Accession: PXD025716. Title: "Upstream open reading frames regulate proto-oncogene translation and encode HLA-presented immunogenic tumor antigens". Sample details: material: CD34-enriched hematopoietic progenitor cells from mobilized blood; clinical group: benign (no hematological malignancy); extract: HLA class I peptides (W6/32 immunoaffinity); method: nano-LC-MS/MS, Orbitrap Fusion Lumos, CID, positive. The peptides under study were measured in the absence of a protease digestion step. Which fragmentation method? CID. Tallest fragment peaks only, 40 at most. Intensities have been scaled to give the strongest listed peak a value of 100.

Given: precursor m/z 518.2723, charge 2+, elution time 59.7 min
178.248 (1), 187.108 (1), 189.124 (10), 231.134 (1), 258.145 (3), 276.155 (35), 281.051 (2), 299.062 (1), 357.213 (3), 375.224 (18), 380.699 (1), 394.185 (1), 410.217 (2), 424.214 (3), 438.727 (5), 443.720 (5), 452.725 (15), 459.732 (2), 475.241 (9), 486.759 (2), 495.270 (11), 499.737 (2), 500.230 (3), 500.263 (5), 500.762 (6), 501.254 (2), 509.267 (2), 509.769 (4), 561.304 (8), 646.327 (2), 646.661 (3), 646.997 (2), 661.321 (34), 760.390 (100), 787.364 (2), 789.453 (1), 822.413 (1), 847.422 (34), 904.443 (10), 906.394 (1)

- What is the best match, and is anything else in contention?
  GRNFWVSGL [confident, 99%]

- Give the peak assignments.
  760.390: b6; 276.155: y3; 661.321: b5; 847.422: b7; 375.224: y4; 452.725: b8 2+; 904.443: b8; 189.124: y2; 475.241: b4; 561.304: y5; 443.720: b8-H2O 2+; 424.214: b7 2+; 357.213: y4-H2O; 258.145: y3-H2O; 509.267: precursor-H2O 2+; 380.699: b6 2+; 822.413: y7; 187.108: internal VS